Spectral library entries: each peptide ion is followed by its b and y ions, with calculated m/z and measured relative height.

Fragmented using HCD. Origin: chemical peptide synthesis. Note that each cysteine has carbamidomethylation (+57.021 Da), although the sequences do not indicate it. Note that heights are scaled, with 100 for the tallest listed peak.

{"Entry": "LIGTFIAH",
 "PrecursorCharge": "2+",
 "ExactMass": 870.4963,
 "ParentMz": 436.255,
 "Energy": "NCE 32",
 "ions": [[156.077,100,"y1"],[227.114,90,"y2"],[227.175,22,"b2"],[284.197,5,"b3"],[340.198,19,"y3"],[487.266,13,"y4"],[588.314,6,"y5"],[645.336,70,"y6"],[758.420,11,"y7"]]}

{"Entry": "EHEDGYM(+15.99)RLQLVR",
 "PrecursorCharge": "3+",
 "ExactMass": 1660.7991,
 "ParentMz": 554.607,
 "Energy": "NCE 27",
 "ions": [[175.119,5,"y1"],[267.109,29,"b2"],[387.271,2,"y3"],[392.761,2,"y6(2+)"],[396.151,8,"b3"],[466.279,3,"y7(2+)"],[511.178,2,"b4"],[515.330,2,"y4"],[547.811,3,"y8(2+)"],[576.321,29,"y9(2+)"],[628.414,2,"y5"],[633.835,35,"y10(2+)"],[694.817,1,"b11(2+)"],[698.356,100,"y11(2+)"],[744.351,1,"b12(2+)"],[766.886,2,"y12(2+)"]]}

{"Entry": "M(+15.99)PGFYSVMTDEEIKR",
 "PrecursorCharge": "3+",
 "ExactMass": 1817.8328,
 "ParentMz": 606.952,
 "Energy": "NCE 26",
 "ions": [[175.119,21,"y1"],[245.095,40,"b2"],[302.117,8,"b3"],[303.214,10,"y2"],[337.695,16,"y5(2+)"],[395.209,8,"y6(2+)"],[416.298,17,"y3"],[445.733,34,"y7(2+)"],[449.185,9,"b4"],[511.253,46,"y8(2+)"],[545.341,23,"y4"],[560.787,16,"y9(2+)"],[604.303,100,"y10(2+)"],[612.249,14,"b5"],[674.383,29,"y5"],[685.835,62,"y11(2+)"],[699.281,14,"b6"],[759.369,27,"y12(2+)"],[787.880,86,"y13(2+)"],[789.410,49,"y6"],[798.349,30,"b7"],[836.406,63,"y14(2+)"],[890.458,68,"y7"],[929.390,9,"b8"],[1021.498,34,"y8"],[1120.567,4,"y9"],[1207.599,6,"y10"]]}